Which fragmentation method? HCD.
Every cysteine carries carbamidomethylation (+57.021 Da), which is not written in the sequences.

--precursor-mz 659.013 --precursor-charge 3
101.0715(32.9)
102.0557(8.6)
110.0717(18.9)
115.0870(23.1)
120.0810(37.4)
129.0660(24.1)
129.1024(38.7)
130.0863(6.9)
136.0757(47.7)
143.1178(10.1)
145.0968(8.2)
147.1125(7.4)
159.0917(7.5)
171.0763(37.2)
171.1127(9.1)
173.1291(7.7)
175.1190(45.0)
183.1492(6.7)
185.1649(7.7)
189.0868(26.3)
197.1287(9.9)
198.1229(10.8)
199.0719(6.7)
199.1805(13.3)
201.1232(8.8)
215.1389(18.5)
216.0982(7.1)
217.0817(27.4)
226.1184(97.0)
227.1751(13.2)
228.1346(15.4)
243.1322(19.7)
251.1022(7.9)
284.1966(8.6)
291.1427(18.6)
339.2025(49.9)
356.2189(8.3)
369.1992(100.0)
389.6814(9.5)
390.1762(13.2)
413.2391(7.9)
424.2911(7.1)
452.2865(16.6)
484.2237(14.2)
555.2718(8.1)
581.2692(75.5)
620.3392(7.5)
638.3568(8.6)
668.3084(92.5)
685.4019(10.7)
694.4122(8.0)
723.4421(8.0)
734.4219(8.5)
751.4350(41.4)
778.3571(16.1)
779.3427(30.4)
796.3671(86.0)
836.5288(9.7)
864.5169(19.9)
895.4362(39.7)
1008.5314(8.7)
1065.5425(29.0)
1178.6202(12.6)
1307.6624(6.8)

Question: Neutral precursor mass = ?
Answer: With 1.00728 as the proton mass, (m/z − 1.00728) × 3 = 1974.017 Da.

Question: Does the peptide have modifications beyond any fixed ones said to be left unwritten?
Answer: No reportable modification.

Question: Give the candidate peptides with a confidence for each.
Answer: TDPQLLELGLVQSPDGHR
Assignment confidence: 99%

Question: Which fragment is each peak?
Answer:
ion	m/z
immonium Q	101.0715
immonium E	102.0557
immonium H	110.0717
internal LG-CO	143.1178
internal LG	171.1127
y1	175.1190
a2	189.0868
internal PQ-CO	198.1229
b2-H2O	199.0719
internal LL-CO	199.1805
internal LE-CO	215.1389
internal QS	216.0982
b2	217.0817
internal PQ	226.1184
internal LL	227.1751
internal VQ	228.1346
internal LE	243.1322
internal LGL	284.1966
y5²⁺	291.1427
internal PQL	339.2025
internal LLE	356.2189
y3	369.1992
y7-H2O²⁺	389.6814
y7-NH3²⁺	390.1762
internal LELG	413.2391
internal PQLL	452.2865
y4	484.2237
b5	555.2718
y5	581.2692
y6	668.3084
internal PQLLEL	694.4122
y7-H2O	778.3571
y7-NH3	779.3427
y7	796.3671
y8	895.4362
y9	1008.5314
y10	1065.5425
y11	1178.6202
y12	1307.6624

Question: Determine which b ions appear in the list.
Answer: b2 and b5.